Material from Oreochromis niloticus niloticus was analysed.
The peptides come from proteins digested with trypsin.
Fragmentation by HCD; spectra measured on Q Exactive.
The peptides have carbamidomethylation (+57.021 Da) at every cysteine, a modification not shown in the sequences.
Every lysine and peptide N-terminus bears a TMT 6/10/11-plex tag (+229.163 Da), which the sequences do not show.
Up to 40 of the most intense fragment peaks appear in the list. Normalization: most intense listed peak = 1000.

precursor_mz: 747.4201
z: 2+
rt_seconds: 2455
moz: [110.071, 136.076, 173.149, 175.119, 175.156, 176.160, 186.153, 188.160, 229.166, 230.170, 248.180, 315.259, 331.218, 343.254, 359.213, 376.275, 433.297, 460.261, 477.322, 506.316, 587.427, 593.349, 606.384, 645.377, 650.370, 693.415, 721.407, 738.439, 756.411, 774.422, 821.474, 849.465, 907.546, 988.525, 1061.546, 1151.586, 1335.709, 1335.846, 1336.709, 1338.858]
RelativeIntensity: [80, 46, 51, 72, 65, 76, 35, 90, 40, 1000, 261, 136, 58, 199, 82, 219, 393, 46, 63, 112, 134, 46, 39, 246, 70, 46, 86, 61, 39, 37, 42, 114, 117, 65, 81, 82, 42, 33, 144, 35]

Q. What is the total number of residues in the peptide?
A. Residues: 10.

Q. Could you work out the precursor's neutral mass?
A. M = (m/z − 1.00728) × 2 = 1492.826 Da.

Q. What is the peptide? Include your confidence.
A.
- LYSGAQPDGK (0.99)

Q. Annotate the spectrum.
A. 376.275: y1+, 433.297: y2+, 645.377: y4+, 988.525: y8+, 1151.586: y9+, 343.254: b1+, 506.316: b2+, 593.349: b3+, 650.370: b4+, 721.407: b5+, 849.465: b6+, 1061.546: b8+, 756.411: y5-NH3+, 315.259: a1+, 693.415: a5+, 821.474: a6+, 136.076: imm Y, 230.170: intact tag